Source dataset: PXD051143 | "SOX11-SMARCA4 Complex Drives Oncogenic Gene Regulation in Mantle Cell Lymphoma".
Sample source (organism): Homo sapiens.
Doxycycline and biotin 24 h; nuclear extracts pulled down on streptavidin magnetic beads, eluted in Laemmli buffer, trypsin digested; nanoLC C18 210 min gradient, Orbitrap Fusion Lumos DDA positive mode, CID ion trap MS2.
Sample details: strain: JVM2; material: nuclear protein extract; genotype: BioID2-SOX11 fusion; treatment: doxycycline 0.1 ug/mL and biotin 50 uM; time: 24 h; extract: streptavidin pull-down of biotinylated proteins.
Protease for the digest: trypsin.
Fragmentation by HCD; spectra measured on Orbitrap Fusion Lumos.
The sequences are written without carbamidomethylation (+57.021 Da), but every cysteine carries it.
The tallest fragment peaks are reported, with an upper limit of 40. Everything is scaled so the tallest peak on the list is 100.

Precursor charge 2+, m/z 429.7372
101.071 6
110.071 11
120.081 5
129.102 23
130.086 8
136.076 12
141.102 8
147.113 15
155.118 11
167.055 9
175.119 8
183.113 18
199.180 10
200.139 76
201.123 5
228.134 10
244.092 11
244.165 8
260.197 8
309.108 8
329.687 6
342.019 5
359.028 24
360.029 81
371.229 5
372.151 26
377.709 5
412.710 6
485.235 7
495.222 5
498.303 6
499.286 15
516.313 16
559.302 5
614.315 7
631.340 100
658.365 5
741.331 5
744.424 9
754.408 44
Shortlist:
1. NIDQQIK 99%
Chemical formula: C36H63N11O13; Calculated mass: 857.4607 Da; Precursor mass error: -1.0 ppm; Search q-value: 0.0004; Protein match: Pre-mRNA-splicing factor 38B (PRPF38B, Q5VTL8); Position in protein: 228-234; Order not shown by the fragments: none
Ions assigned: y1 = 147.113; y2 = 260.197; y4 = 516.313; y5 = 631.340; y6 = 744.424; b2 = 228.134; y1-H2O = 129.102; y1-NH3 = 130.086; y3-NH3 = 371.229; y4-H2O = 498.303; y4-NH3 = 499.286; y5-NH3 = 614.315; a2 = 200.139; internal-DQ = 244.092; internal-DQQ = 372.151; internal-IDQQ = 485.235; immonium Q = 101.071